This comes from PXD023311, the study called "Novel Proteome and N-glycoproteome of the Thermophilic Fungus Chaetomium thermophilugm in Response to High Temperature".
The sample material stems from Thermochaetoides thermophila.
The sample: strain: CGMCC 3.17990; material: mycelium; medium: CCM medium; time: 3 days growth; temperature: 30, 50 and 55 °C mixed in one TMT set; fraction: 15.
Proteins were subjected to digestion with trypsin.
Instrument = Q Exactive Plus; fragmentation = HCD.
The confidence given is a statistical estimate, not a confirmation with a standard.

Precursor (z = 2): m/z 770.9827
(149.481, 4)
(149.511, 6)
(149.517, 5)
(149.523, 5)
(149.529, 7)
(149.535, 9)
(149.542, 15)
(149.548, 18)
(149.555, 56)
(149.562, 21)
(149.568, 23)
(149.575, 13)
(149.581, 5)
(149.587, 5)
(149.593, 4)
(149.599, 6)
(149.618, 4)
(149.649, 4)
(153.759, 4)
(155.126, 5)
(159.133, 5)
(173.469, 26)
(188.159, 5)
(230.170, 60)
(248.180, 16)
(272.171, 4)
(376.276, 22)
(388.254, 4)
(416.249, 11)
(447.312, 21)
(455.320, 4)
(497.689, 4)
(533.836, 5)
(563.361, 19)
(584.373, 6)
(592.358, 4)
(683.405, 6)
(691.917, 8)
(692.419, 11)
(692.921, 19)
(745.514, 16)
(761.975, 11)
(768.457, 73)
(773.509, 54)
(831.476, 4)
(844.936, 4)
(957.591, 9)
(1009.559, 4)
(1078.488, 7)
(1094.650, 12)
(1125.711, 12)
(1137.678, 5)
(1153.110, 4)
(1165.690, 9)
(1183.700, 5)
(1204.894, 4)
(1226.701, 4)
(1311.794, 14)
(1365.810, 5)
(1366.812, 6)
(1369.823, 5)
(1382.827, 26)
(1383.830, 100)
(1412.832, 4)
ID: [TMT6plex]-WK[TMT6plex]PSHAK[TMT6plex]
How sure: 98%
Modified residues: a TMT 6/10/11-plex tag on the N-terminus, a TMT 6/10/11-plex tag on K2 and a TMT 6/10/11-plex tag on K7; Backbone bonds with an ion: 5 of 6; Precursor neutral mass: 1539.951 Da; Residues whose order the peaks leave open: P3-S4
Assigned peaks:
(149.481, 4) none
(149.511, 6) none
(149.517, 5) none
(149.523, 5) none
(149.529, 7) none
(149.535, 9) none
(149.542, 15) none
(149.548, 18) none
(149.555, 56) none
(149.562, 21) none
(149.568, 23) none
(149.575, 13) none
(149.581, 5) none
(149.587, 5) none
(149.593, 4) none
(149.599, 6) none
(149.618, 4) none
(149.649, 4) none
(153.759, 4) none
(155.126, 5) none
(159.133, 5) none
(173.469, 26) none
(188.159, 5) none
(230.170, 60) tag ion
(248.180, 16) none
(272.171, 4) none
(376.276, 22) y1
(388.254, 4) a1
(416.249, 11) b1
(447.312, 21) y2
(455.320, 4) none
(497.689, 4) none
(533.836, 5) none
(563.361, 19) y6++
(584.373, 6) y3
(592.358, 4) none
(683.405, 6) none
(691.917, 8) none
(692.419, 11) none
(692.921, 19) none
(745.514, 16) a2
(761.975, 11) prec-H2O++
(768.457, 73) y5
(773.509, 54) b2
(831.476, 4) none
(844.936, 4) none
(957.591, 9) b4
(1009.559, 4) none
(1078.488, 7) none
(1094.650, 12) b5
(1125.711, 12) y6
(1137.678, 5) none
(1153.110, 4) none
(1165.690, 9) b6
(1183.700, 5) none
(1204.894, 4) none
(1226.701, 4) none
(1311.794, 14) none
(1365.810, 5) none
(1366.812, 6) none
(1369.823, 5) none
(1382.827, 26) none
(1383.830, 100) none
(1412.832, 4) none